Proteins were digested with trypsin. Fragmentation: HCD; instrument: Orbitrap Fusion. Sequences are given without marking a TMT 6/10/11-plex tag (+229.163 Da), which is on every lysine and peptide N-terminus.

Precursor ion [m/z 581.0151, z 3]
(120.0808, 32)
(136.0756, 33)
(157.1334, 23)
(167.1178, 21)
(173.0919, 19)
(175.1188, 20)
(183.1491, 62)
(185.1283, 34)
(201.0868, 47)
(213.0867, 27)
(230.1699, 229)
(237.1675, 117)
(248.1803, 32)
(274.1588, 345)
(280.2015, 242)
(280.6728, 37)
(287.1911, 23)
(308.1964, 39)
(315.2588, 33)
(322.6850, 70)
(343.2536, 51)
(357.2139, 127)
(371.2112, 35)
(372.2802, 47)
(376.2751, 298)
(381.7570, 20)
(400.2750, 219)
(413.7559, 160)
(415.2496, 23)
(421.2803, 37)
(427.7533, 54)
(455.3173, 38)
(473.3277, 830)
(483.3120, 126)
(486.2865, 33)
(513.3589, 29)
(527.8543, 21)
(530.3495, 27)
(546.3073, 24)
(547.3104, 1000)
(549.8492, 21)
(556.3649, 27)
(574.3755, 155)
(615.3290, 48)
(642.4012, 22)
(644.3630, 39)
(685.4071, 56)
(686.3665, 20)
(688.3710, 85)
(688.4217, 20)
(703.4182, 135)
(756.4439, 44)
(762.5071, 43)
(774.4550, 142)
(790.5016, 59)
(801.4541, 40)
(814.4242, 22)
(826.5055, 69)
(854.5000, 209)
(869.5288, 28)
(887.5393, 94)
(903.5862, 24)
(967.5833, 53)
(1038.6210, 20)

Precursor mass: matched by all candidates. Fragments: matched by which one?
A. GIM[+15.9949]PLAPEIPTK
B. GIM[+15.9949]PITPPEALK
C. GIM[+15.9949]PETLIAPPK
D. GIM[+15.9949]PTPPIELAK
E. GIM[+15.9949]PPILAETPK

(E)
Matched b and y ions per candidate: 6 for A, 5 for B, 7 for C, 5 for D and 14 for E.

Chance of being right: 0.99
What each peak is: b3 = 547.3104; y2 = 473.3277; y1 = 376.2751; whole tag = 230.1699; b2 = 400.2750; b6 = 854.5000; y3 = 574.3755; y5 = 774.4550; y4 = 703.4182; b3-CH4SO = 483.3120; y2++ = 237.1675; y6 = 887.5393; a6 = 826.5055; b6-CH4SO = 790.5016; y4-H2O = 685.4071; b7 = 967.5833; int. AE = 201.0868; a2 = 372.2802; y5-H2O = 756.4439; b4 = 644.3630; int. PPI = 308.1964; y2-H2O = 455.3173; int. PPIL = 421.2803; int. LA = 185.1283; y6-H2O = 869.5288; y3-H2O = 556.3649; b7-CH4SO = 903.5862; int. LA-CO = 157.1334; b1 = 287.1911; b8 = 1038.6210; int. AE-CO = 173.0919